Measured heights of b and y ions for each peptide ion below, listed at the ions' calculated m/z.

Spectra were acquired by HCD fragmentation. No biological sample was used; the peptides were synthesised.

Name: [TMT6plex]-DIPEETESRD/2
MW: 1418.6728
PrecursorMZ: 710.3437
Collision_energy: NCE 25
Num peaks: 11
345.197 53 b1
377.178 100 y3
458.281 77 b2
607.268 23 y5
643.825 90 b9 2+
684.377 28 b4
813.419 32 b5
962.406 49 y8
1043.509 50 b7
1075.490 20 y9
1130.542 5 b8

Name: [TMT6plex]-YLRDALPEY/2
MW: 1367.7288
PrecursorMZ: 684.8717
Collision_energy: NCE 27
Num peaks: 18
182.081 5 y1
311.124 3 y2
389.226 41 b4 2+
393.234 6 b1
408.177 76 y3
424.745 9 b5 2+
481.287 49 b6 2+
506.318 3 b2
521.261 4 y4
529.813 24 b7 2+
592.298 2 y5
594.335 100 b8 2+
777.446 8 b4
848.483 8 b5
863.426 2 y7
961.567 68 b6
976.510 9 y8
1187.662 8 b8

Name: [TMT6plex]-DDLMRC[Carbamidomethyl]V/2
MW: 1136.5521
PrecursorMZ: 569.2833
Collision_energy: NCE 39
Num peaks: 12
118.086 4 y1
278.117 23 y2
345.197 28 b1
430.729 25 b5 2+
434.218 5 y3
460.224 100 b2
510.744 3 b6 2+
565.258 5 y4
573.308 65 b3
678.343 32 y5
704.349 29 b4
793.370 23 y6

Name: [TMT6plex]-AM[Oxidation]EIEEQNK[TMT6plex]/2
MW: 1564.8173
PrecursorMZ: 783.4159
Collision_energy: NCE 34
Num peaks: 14
301.207 96 b1
376.276 73 y1
448.243 21 b2
490.319 69 y2
577.285 44 b3
618.377 100 y3
690.369 27 b4
747.420 71 y4
819.412 29 b5
876.462 93 y5
948.455 32 b6
989.547 43 y6
1076.513 15 b7
1118.589 40 y7

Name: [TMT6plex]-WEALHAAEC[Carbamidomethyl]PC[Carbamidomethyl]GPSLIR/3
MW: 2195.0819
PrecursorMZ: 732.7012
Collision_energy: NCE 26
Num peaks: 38
175.119 14 y1
288.203 3 y2
401.287 1 y3
416.250 1 b1
433.740 84 b5 2+
450.242 26 y8 2+
469.258 72 b6 2+
504.777 57 b7 2+
530.257 16 y9 2+
545.292 4 b2
569.298 77 b8 2+
585.372 8 y5
616.329 12 b3
642.393 14 y6
649.313 77 b9 2+
665.816 4 y12 2+
697.840 2 b10 2+
729.413 55 b4
734.345 12 y13 2+
777.855 7 b11 2+
802.424 11 y7
806.366 7 b12 2+
826.406 2 y15 2+
866.472 13 b5
890.927 1 y16 2+
898.408 3 b14 2+
899.477 100 y8
937.509 5 b6
954.950 2 b15 2+
1008.546 3 b7
1011.492 6 b16 2+
1059.507 37 y9
1137.589 7 b8
1188.550 27 y10
1259.587 31 y11
1297.620 5 b9
1330.624 18 y12
1467.683 1 y13

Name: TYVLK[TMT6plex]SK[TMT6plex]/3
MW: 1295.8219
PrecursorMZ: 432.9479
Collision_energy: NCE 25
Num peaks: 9
265.118 29 b2
364.187 7 b3
376.276 7 y1
410.786 34 y3 2+
417.768 1 b5 2+
463.308 21 y2
467.328 73 y4 2+
516.863 100 y5 2+
598.394 5 y6 2+

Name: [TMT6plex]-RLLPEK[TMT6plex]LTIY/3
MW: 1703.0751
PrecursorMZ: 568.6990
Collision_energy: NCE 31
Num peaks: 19
182.081 21 y1
193.639 4 b1 2+
250.181 4 b2 2+
295.165 15 y2
306.723 10 b3 2+
386.271 2 b1
419.771 10 b5 2+
499.355 44 b2
546.829 4 y7 2+
598.400 21 b6 2+
612.439 10 b3
654.942 35 b7 2+
705.466 100 b8 2+
762.008 31 b9 2+
838.535 4 b5
866.555 8 y5
995.597 2 y6
1092.650 12 y7
1205.734 2 y8

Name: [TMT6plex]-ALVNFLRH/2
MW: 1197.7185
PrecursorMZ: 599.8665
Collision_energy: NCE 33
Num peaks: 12
156.077 20 y1
301.207 27 b1
414.291 14 b2
513.360 11 b3
522.332 100 b7 2+
572.330 8 y4
627.403 16 b4
686.373 9 y5
774.471 19 b5
785.442 12 y6
887.555 16 b6
898.526 19 y7

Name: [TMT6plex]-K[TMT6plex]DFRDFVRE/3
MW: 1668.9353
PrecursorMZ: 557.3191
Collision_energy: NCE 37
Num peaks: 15
148.060 3 y1
294.218 2 b1 2+
304.162 2 y2
351.731 13 b2 2+
403.230 2 y3
411.217 6 y6 2+
484.751 100 y7 2+
503.316 3 b4 2+
550.298 14 y4
560.829 8 b5 2+
587.428 6 b1
634.364 3 b6 2+
665.325 12 y5
683.898 8 b7 2+
702.455 52 b2